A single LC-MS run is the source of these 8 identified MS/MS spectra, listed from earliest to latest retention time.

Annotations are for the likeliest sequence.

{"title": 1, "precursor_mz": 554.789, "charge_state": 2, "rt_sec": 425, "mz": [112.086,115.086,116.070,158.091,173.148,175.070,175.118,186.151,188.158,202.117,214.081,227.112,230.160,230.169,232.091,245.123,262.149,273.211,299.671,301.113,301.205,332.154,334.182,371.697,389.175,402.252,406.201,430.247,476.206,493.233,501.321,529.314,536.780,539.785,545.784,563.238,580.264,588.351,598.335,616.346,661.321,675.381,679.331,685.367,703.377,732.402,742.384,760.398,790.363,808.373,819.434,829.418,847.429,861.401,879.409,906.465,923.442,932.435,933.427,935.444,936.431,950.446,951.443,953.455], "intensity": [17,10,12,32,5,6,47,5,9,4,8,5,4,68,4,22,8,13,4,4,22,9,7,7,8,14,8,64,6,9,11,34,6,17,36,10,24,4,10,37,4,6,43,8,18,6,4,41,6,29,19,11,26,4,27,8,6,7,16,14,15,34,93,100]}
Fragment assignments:
y1: 175.118
y2: 262.149
y4: 406.201
y5: 493.233
y6: 580.264
y7: 679.331
y8: 808.373
b1: 301.205
b2: 430.247
b3: 529.314
b4: 616.346
b5: 703.377
b6: 760.398
b7: 847.429
y1-NH3: 158.091
y2-NH3: 245.123
y3-NH3: 332.154
y4-NH3: 389.175
y5-NH3: 476.206
y6-NH3: 563.238
y7-H2O: 661.321
y8-H2O: 790.363
b4-H2O: 598.335
b5-H2O: 685.367
b6-H2O: 742.384
b7-H2O: 829.418
a1: 273.211
a2: 402.252
a3: 501.321
a4: 588.351
a5: 675.381
a6: 732.402
a7: 819.434
precursor-H2O^2+: 545.784
int(SS): 175.070
int(SSG-H2O): 214.081
int(SSG): 232.091
imm. R-NH3: 112.086
cleaved tag: 230.169
Putative peptide: (tmt)-AEVSSGSSR (very high)

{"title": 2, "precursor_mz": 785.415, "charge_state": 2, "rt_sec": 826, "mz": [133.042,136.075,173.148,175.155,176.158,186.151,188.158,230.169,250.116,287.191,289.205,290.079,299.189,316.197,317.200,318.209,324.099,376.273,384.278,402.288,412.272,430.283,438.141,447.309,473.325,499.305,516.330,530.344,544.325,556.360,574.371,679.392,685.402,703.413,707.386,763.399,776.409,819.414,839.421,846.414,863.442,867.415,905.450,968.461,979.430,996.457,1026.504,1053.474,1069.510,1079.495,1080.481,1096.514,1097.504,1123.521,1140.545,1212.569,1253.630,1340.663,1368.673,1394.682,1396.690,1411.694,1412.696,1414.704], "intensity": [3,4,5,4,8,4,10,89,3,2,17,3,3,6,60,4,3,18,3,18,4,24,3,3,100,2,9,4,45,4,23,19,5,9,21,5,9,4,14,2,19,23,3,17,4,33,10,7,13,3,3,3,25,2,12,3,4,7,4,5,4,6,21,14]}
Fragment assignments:
y1: 376.273
y2: 473.325
y3: 574.371
y4: 703.413
y5: 863.442
y6: 1026.504
y7: 1140.545
y8: 1253.630
b1: 317.200
b2: 430.283
b3: 544.325
b4: 707.386
b5: 867.415
b6: 996.457
b7: 1097.504
y3-H2O: 556.360
y4-H2O: 685.402
y5-NH3: 846.414
y7-NH3: 1123.521
b2-H2O: 412.272
b6-NH3: 979.430
b7-H2O: 1079.495
b7-NH3: 1080.481
a1: 289.205
a2: 402.288
a3: 516.330
a4: 679.392
a5: 839.421
a6: 968.461
a7: 1069.510
precursor-H2O^2+: 776.409
int(C(cam)E): 290.079
int(YC(cam)): 324.099
int(NYC(cam)): 438.141
imm. C(cam): 133.042
imm. Y: 136.075
cleaved tag: 230.169
Putative peptide: (tmt)-SINYC(cam)ETPK(tmt) (very high)

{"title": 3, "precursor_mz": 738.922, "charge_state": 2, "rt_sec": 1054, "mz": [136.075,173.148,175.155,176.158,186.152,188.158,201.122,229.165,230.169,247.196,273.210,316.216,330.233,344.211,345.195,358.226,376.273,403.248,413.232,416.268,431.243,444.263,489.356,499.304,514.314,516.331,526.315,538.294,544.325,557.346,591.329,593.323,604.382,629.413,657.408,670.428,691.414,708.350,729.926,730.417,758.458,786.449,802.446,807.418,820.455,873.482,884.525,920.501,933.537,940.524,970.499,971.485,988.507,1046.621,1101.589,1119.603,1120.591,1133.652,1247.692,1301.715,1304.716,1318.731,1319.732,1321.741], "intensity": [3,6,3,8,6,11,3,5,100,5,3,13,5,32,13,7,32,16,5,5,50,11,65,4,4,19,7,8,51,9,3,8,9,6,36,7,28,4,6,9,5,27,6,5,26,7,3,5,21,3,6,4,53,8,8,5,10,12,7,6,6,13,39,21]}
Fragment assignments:
y1: 376.273
y3: 593.323
y4: 708.350
y5: 807.418
y6: 920.501
b1: 345.195
b2: 444.263
b3: 557.346
b4: 670.428
b6: 884.525
a2: 416.268
precursor-NH3^2+: 730.417
cleaved tag: 230.169
Putative peptide: (tmt)-DVIIVDC(cam)GK(tmt) (high)
Likely also present: (tmt)-NSLIESDLK(tmt) [z=2] - b2 431.243, y2 489.356, b3 544.325, y3 604.382, b4 657.408, y4 691.414, b5 786.449, y5 820.455, b6 873.482, y6 933.537, b7 988.507, y7 1046.621, b8 1101.589, y8 1133.652

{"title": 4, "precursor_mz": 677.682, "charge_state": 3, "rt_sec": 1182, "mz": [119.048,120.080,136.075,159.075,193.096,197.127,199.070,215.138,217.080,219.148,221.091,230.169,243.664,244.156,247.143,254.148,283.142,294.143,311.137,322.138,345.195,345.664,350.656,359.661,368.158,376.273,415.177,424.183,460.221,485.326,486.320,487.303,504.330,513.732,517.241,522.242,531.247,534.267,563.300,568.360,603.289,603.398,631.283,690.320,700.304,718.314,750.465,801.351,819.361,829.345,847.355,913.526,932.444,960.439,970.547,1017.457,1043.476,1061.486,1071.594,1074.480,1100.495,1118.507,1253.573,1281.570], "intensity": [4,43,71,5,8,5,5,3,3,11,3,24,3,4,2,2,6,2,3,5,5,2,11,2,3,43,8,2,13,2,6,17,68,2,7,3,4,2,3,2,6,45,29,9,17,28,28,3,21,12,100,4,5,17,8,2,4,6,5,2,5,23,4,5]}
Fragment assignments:
y1: 376.273
y2: 504.330
y3: 603.398
y4: 750.465
y5: 913.526
y6: 970.547
y7: 1071.594
b1: 345.195
b2: 460.221
b3: 517.241
b4: 631.283
b5: 718.314
b6: 847.355
b7: 960.439
b8: 1061.486
b9: 1118.507
b10: 1281.570
y2-H2O: 486.320
y2-NH3: 487.303
y2-NH3^2+: 244.156
b5-H2O: 700.304
b6-H2O: 829.345
b8-H2O: 1043.476
b9-H2O: 1100.495
a4: 603.289
a5: 690.320
a6: 819.361
a7: 932.444
a10: 1253.573
int(TG): 159.075
int(GY-CO): 193.096
int(IT-H2O): 197.127
int(SE-H2O): 199.070
int(IT): 215.138
int(SE): 217.080
int(FV-CO): 219.148
int(GY): 221.091
int(FV): 247.143
int(YF-CO): 283.142
int(YF): 311.137
int(TGY): 322.138
int(GYF): 368.158
imm. F: 120.080
imm. Y: 136.075
cleaved tag: 230.169
Putative peptide: (tmt)-DDGNSEITGYFVQK(tmt) (very high)

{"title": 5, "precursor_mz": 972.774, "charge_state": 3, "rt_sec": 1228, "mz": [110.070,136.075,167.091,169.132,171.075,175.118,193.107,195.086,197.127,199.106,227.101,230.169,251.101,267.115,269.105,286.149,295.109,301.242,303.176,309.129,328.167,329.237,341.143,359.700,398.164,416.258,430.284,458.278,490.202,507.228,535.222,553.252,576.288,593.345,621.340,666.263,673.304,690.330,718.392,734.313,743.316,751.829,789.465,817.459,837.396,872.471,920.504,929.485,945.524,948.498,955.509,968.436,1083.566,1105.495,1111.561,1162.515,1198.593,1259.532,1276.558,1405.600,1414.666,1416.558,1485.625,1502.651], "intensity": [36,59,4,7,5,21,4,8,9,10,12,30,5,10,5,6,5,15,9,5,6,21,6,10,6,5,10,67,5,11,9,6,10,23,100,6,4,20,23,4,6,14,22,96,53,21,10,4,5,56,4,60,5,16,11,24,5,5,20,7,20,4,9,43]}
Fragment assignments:
y1: 175.118
y2: 303.176
y3: 416.258
y4: 576.288
y5: 690.330
y6: 837.396
y7: 968.436
y8: 1105.495
y8^2+: 553.252
y9: 1162.515
y10: 1276.558
y11: 1405.600
y12: 1502.651
y12^2+: 751.829
b1: 329.237
b2: 458.278
b3: 621.340
b4: 718.392
b5: 817.459
b6: 948.498
b7: 1111.561
b8: 1198.593
b10: 1414.666
y2-NH3: 286.149
y5-NH3: 673.304
y10-NH3: 1259.532
y12-NH3: 1485.625
y12-NH3^2+: 743.316
a1: 301.242
a2: 430.284
a3: 593.345
a5: 789.465
a6: 920.504
a7: 1083.566
int(GH-CO): 167.091
int(PV-CO): 169.132
int(GH): 195.086
int(PV): 197.127
int(PE-CO): 199.106
int(PE): 227.101
int(YS): 251.101
int(MY-CO): 267.115
int(HM): 269.105
int(MY): 295.109
int(NGH): 309.129
int(PVM): 328.167
int(PEN): 341.143
int(PENG): 398.164
int(PENGH): 535.222
int(PENGHM): 666.263
imm. H: 110.070
imm. Y: 136.075
cleaved tag: 230.169
Putative peptide: (tmt)-VEYPVMYSTDPENGHMFNC(cam)IQR (very high)

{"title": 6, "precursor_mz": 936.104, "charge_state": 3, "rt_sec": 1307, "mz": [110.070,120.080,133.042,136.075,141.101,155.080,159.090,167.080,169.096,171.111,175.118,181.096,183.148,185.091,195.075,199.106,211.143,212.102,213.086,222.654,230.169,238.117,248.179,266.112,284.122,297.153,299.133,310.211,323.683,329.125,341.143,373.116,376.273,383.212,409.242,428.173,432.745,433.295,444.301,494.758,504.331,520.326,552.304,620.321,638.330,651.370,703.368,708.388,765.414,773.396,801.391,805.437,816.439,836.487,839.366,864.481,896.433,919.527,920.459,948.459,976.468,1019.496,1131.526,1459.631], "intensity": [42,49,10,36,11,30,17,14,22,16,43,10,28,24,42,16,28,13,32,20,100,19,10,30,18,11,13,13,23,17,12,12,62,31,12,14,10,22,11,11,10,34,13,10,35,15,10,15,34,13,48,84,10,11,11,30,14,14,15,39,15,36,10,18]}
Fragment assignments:
y1: 175.118
y3: 444.301
y3^2+: 222.654
y5^2+: 323.683
y8^2+: 494.758
b4: 638.330
b5: 801.391
b6: 948.459
b7: 1019.496
b4-H2O: 620.321
a5: 773.396
a6: 920.459
int(PSN): 299.133
int(PSNE): 428.173
imm. F: 120.080
imm. Y: 136.075
imm. W: 159.090
cleaved tag: 230.169
Putative peptide: (tmt)-GSYTYFAPSNEAWDNLDSDIRR (high)

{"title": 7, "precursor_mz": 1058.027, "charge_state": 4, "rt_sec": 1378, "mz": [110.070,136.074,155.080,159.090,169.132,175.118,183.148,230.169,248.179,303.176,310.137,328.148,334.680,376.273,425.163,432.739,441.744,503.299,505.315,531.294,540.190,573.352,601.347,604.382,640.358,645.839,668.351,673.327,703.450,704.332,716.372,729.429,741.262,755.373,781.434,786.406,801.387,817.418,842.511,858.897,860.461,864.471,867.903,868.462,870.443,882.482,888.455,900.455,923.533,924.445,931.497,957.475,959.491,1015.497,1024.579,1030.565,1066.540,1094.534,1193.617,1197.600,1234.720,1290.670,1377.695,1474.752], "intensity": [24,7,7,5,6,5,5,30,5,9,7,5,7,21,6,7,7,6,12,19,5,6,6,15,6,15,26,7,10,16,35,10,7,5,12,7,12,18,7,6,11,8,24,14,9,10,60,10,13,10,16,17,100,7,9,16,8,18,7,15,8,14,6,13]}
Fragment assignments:
y1: 175.118
y3: 303.176
y7: 755.373
y8: 868.462
y11: 1193.617
y12: 1290.670
y12^2+: 645.839
y13: 1377.695
y14: 1474.752
y15^2+: 786.406
b4: 673.327
b6: 801.387
b7: 900.455
b8: 957.475
b9: 1094.534
b12^2+: 704.332
b15^2+: 867.903
b16^2+: 924.445
b15-H2O^2+: 858.897
b18-H2O^2+: 1015.497
a9: 1066.540
int(EPT-H2O): 310.137
int(EPT): 328.148
imm. H: 110.070
cleaved tag: 230.169
Putative peptide: (tmt)-AENEAGVGHPSEPTEILSIEDPVGPPSPPLDLHVTDAGR (high)

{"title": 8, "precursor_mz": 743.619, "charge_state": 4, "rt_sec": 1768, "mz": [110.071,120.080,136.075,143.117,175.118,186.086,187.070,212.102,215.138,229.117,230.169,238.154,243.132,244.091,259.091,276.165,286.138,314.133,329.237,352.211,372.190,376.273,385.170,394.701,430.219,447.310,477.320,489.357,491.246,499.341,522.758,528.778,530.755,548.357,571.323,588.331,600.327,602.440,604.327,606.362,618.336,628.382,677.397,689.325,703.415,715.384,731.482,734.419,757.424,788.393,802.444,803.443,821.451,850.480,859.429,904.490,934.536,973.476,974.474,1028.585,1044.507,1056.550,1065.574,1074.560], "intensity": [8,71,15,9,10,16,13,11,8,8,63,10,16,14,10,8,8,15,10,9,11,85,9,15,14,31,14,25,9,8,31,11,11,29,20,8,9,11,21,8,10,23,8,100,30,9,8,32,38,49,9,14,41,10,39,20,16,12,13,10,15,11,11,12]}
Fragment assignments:
y1: 376.273
y2: 477.320
y3: 606.362
y4: 703.415
y4^2+: 352.211
y5: 850.480
b2: 491.246
b3: 604.327
imm. F: 120.080
cleaved tag: 230.169
Putative peptide: (tmt)-NM(ox)IPFDQMTIDDLNEVFPETK(tmt) (high)

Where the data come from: enzyme=trypsin. The experiment used HCD for fragmentation.